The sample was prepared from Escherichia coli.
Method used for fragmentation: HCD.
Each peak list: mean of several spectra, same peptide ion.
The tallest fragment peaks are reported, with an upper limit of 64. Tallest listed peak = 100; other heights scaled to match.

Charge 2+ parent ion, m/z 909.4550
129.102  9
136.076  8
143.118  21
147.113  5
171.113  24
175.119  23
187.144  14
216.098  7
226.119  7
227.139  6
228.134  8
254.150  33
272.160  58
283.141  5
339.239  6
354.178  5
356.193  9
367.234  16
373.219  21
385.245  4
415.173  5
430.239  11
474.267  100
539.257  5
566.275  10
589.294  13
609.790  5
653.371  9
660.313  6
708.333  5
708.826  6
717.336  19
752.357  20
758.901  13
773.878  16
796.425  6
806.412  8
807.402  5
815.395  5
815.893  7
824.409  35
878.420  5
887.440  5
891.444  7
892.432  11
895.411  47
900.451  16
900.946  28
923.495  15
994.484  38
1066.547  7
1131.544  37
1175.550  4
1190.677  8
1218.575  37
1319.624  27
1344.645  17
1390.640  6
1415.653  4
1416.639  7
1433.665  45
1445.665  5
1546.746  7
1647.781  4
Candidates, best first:
1) GITINTSHVE[Methyl]YDTPTR: high
PTMs: methylation on E10; Calculated mass: 1816.8955 Da; Explained intensity: 80%; Backbone bonds with an ion: 13 of 15; Residues whose order the peaks leave open: G1-I2, P14-T15
Identified fragments: 175.119 y1, 373.219 y3, 474.267 y4, 589.294 y5, 752.357 y6, 895.411 y7, 994.484 y8, 1131.544 y9, 566.275 y9^2+, 1218.575 y10, 609.790 y10^2+, 1319.624 y11, 660.313 y11^2+, 1433.665 y12, 717.336 y12^2+, 1546.746 y13, 773.878 y13^2+, 171.113 b2, 272.160 b3, 385.245 b4, 923.495 b9, 1066.547 b10, 1344.645 b12, 356.193 y3-17, 1415.653 y12-18, 1416.639 y12-17, 708.333 y12-18^2+, 708.826 y12-17^2+, 815.395 y14-18^2+, 815.893 y14-17^2+, 254.150 b3-18, 367.234 b4-18, 806.412 b8-18, 807.402 b8-17, 143.118 a2, 900.451 precursor-18^2+, 900.946 precursor-17^2+, 216.098 internal NT, 228.134 internal IN, 136.076 Imm-Y